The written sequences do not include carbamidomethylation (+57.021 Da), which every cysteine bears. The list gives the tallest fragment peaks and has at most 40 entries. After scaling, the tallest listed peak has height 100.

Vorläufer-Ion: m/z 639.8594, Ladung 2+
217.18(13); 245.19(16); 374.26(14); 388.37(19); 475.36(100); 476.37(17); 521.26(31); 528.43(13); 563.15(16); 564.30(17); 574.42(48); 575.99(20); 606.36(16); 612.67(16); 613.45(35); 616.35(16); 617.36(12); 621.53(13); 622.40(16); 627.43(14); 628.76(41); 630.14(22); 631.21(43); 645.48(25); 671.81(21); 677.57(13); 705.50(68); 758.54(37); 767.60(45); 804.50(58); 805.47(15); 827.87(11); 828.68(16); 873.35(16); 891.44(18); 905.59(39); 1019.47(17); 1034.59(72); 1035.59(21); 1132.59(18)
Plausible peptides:
* IMEFIAVSQLK, 99%
Molecular formula: C59H99N13O16S
Monoisotopic mass: 1277.7053 Da
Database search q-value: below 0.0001
Precursor neutral mass: 1277.704 Da
Marked peaks: a2 at 217.18, b2 at 245.19, b3 at 374.26, y3 at 388.37, y4 at 475.36, y4+i at 476.37, b4 at 521.26, y5 at 574.42, a5 at 606.36, b5-H2O at 616.35, y6-H2O at 627.43, precursor-H2O²⁺ at 631.21, y6 at 645.48, b6 at 705.50, y7 at 758.54, b7 at 804.50, b7+i at 805.47, b8 at 891.44, y8 at 905.59, b9 at 1019.47, y9 at 1034.59, y9+i at 1035.59, b10 at 1132.59

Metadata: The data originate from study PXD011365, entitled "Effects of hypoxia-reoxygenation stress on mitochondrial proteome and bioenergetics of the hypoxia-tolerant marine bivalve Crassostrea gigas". Sampled organism(s): Magallana gigas. Sample details: material: gill mitochondria; extract: phosphoprotein-enriched mitochondrial proteins. enzyme=trypsin. Fragment m/z values are accurate only to about 0.5.